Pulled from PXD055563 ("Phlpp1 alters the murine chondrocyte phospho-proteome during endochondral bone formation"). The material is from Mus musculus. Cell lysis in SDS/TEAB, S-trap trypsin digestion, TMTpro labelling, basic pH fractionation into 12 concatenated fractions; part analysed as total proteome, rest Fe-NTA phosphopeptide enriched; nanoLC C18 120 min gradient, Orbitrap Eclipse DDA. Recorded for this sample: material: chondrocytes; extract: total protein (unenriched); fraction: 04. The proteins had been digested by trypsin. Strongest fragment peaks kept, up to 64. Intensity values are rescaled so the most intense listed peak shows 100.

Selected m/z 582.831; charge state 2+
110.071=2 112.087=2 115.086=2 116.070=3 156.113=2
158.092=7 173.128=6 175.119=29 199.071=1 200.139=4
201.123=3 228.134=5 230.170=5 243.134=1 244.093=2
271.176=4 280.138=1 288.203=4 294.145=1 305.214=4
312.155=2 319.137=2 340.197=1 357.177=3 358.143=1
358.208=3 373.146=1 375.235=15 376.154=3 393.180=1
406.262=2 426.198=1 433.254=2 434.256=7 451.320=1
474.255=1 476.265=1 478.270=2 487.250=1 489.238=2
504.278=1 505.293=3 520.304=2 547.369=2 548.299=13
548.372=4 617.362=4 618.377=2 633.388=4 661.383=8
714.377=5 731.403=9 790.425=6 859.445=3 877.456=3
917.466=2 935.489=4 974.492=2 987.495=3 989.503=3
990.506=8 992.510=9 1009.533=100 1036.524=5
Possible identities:
1. [+304.2071]-ENLESLR 99%
PTMs: a TMTpro tag on the N-terminus
Cleavages seen: 6 of 6
Protein's organism: Mus musculus
Measured neutral mass: 1163.647 Da
Residues the ladder does not order: none
Peak identities: 175.119 y1 | 375.235 y3 | 548.299 b2 | 731.403 y6 | 661.383 b3 | 434.256 b1 | 158.092 y1-NH3 | 790.425 b4 | 714.377 y6-NH3 | 288.203 y2 | 305.214 whole tag | 633.388 a3 | 271.176 y2-NH3 | 617.362 y5 | 357.177 int(NLE) | 859.445 b5-H2O | 877.456 b5 | 358.208 y3-NH3 | 112.087 immonium R-NH3 | 520.304 a2 | 406.262 a1 | 487.250 y4-NH3 | 504.278 y4